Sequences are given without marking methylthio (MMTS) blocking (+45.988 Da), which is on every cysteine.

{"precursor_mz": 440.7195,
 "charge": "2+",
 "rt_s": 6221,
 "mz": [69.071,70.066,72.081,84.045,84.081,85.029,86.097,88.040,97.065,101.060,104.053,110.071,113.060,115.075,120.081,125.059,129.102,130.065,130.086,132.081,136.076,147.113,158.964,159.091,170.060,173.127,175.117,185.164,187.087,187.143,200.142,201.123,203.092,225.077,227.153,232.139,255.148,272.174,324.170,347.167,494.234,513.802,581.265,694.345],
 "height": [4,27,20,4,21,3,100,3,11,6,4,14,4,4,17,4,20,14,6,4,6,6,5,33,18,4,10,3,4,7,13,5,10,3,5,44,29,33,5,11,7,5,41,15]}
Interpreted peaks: y(1) +R = 175.117, y(2) +G = 232.139, y(3) +N(deam) = 347.167, y(4) +F = 494.234, y(5) +S = 581.265, y(6) +L = 694.345, a(2) = 272.174, internal LS-CO = 173.127, internal LS = 201.123, L/I immonium = 86.097, F immonium = 120.081, W immonium = 159.091
Plausible peptides: {"WLSFN(deam)GR": "near certain"}
Modifications: deamidation on N5; Error: +0.6 ppm; Backbone bonds with an ion: 6 of 6; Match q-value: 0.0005; Measured neutral mass: 879.424 Da; Residues the ladder does not order: none

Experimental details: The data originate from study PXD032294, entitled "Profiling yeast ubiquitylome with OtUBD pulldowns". Source organism: Saccharomyces cerevisiae. The proteins underwent trypsin digestion. Analysis was carried out on Q Exactive.